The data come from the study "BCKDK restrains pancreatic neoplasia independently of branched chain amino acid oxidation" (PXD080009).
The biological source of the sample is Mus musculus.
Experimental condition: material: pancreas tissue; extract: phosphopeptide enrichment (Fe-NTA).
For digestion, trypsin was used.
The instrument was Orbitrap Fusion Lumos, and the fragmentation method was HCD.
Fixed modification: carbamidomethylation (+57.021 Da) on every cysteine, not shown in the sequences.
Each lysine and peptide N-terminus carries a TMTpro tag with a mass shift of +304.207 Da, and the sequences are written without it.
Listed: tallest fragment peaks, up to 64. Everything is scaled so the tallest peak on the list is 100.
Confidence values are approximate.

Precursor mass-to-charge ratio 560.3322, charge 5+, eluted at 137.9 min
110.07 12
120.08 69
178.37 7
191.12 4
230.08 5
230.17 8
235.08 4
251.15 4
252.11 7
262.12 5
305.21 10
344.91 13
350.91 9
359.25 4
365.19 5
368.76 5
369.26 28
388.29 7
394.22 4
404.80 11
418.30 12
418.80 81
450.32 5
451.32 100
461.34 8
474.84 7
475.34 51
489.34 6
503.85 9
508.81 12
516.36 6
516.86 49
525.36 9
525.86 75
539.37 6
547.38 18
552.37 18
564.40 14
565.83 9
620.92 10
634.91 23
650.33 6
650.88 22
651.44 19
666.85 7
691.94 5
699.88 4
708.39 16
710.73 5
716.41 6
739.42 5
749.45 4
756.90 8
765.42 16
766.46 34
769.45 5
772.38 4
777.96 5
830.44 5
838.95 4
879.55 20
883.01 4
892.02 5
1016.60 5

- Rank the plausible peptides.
  KVITAFNDGLNHLDSLK, very high

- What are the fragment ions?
  m/z 110.07: imm. H
m/z 120.08: imm. F
m/z 230.08: internal ND
m/z 251.15: internal HL
m/z 252.11: internal NH
m/z 262.12: internal FN
m/z 305.21: whole tag
m/z 365.19: internal LNH
m/z 369.26: b(1)^2
m/z 418.80: b(2)^2
m/z 451.32: y(1)
m/z 475.34: b(3)^2
m/z 508.81: y(6)^2
m/z 516.86: b(4)-H2O^2
m/z 525.86: b(4)^2
m/z 547.38: y(2)-NH3
m/z 552.37: b(5)-H2O^2
m/z 564.40: y(2)
m/z 565.83: y(7)^2
m/z 634.91: b(6)^2
m/z 650.88: y(9)^2
m/z 651.44: y(3)
m/z 691.94: b(7)^2
m/z 699.88: y(10)-NH3^2
m/z 708.39: y(10)^2
m/z 716.41: b(14)^3
m/z 749.45: b(8)^2
m/z 756.90: y(11)-NH3^2
m/z 765.42: y(11)^2
m/z 766.46: y(4)
m/z 769.45: b(9)-NH3^2
m/z 777.96: b(9)^2
m/z 830.44: y(12)-NH3^2
m/z 838.95: y(12)^2
m/z 879.55: y(5)
m/z 883.01: b(11)-NH3^2
m/z 1016.60: y(6)